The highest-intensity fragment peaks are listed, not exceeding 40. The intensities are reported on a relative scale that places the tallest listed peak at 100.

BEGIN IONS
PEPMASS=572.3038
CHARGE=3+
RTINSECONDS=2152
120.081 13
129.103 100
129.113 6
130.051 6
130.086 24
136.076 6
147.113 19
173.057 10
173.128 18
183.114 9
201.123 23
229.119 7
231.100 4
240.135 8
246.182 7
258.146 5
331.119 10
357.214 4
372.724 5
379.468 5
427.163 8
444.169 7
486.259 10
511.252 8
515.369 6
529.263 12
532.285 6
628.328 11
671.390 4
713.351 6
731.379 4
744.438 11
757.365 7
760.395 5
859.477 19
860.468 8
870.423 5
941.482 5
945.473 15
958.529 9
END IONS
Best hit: DGVKEVEVDNDRIVK, 99%
Modifications: none
Elemental formula: C72H123N21O27
Mass error: -0.1 ppm
Bond coverage: 9 of 14
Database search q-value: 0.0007
Order taken from the database: D1-G2, V3-E5, N10-D11, R12-I13
Assignments: 129.103 is y1-H2O, 129.113 is immonium R, 130.086 is y1-NH3, 147.113 is y1, 173.057 is b2, 246.182 is y2, 357.214 is int VKE, 372.724 is y6++, 486.259 is int KEVE, 511.252 is b5-H2O, 515.369 is y4, 529.263 is b5, 628.328 is b6, 744.438 is y6, 757.365 is b7, 859.477 is y7, 958.529 is y8

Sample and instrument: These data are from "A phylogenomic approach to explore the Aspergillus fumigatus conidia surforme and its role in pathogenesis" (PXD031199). Sample details: material: conidial surface peptides (trypsin shaving); medium: potato dextrose agar. Proteolysis was carried out with trypsin. MS/MS acquired on Q Exactive HF.